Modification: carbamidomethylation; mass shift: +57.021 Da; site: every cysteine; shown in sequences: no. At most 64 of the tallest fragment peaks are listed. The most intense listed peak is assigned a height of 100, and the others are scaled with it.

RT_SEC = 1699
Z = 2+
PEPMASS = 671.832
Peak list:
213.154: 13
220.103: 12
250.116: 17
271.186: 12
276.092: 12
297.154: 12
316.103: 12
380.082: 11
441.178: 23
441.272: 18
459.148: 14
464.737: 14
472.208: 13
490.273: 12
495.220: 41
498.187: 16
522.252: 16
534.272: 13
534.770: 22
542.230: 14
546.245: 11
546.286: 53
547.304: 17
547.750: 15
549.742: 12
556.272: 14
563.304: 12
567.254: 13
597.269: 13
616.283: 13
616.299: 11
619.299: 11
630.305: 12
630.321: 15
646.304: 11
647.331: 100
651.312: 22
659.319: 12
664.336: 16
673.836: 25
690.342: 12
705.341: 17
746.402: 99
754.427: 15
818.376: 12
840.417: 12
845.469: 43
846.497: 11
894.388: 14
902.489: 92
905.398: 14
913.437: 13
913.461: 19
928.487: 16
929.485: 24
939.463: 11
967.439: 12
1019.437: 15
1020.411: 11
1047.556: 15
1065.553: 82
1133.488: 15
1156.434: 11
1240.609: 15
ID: NYYGVVTGPSASK
Certainty: high, 99%
Matched intensity: 40%
Protein: BRO1 domain-containing protein BROX (BROX, Q5VW32)
Species: Homo sapiens
Measured neutral mass: 1341.649 Da
Peptide ends: one end was not made by the enzyme
Order not fixed by the main ion series: N1-Y2, G8-K13
Peak identities: 546.286 y6, 647.331 y7, 746.402 y8, 845.469 y9, 902.489 y10, 1065.553 y11, 441.178 b3, 597.269 b5, 630.305 y7-17, 250.116 a2

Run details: Sample source (organism): Homo sapiens. Experimental condition: material: esophagogastric junction tissue. Peptides were produced with trypsin as the protease. Which instrument? autoflex.